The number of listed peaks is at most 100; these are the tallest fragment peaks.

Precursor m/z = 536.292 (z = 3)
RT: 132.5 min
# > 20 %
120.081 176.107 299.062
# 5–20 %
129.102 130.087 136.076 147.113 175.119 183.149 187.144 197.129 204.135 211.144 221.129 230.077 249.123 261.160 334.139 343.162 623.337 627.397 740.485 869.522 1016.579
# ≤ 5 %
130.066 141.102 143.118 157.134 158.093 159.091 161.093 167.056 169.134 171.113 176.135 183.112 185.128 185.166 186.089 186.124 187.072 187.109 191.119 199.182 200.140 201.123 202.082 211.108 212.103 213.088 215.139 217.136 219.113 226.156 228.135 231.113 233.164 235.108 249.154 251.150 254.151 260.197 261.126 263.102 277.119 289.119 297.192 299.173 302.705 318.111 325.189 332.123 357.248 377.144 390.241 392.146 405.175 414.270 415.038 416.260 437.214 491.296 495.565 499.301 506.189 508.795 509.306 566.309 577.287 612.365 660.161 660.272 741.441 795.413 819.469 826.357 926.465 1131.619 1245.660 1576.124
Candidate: FTINDFEIGRPLGK [0.99]
Modifications: none
Calculated monoisotopic mass: 1605.8515 Da
Matched intensity: 58%
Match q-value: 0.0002
From protein: Aurora/IPL1-related protein kinase 2 (air-2, O01427)
Protein positions: 25-38
Taxon: Caenorhabditis elegans
Order not fixed by the main ion series: F1-T2, G9-R10, P11-L12
Interpreted peaks:
147.113: y1
204.135: y2
414.270: y4
627.397: y6
740.485: y7
869.522: y8
1016.579: y9
508.795: y9^2+
1131.619: y10
566.309: y10^2+
1245.660: y11
623.337: y11^2+
249.123: b2
129.102: y1-H2O
130.087: y1-NH3
186.124: y2-H2O
187.109: y2-NH3
231.113: b2-H2O
221.129: a2
143.118: internal IG-CO
171.113: internal IG
183.149: internal PL-CO
187.144: internal TI-CO
197.129: internal TI-H2O
200.140: internal IN-CO
202.082: internal ND-CO
211.144: internal PL
215.139: internal TI
228.135: internal IN
230.077: internal ND
235.108: internal DF-CO
263.102: internal DF
277.119: internal FE
343.162: internal IND
377.144: internal NDF
392.146: internal DFE
506.189: internal NDFE
120.081: imm. F

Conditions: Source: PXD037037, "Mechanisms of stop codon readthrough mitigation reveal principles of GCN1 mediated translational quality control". The study covers Caenorhabditis elegans and Homo sapiens. Digested with trypsin. Data were collected with HCD fragmentation on Q Exactive HF.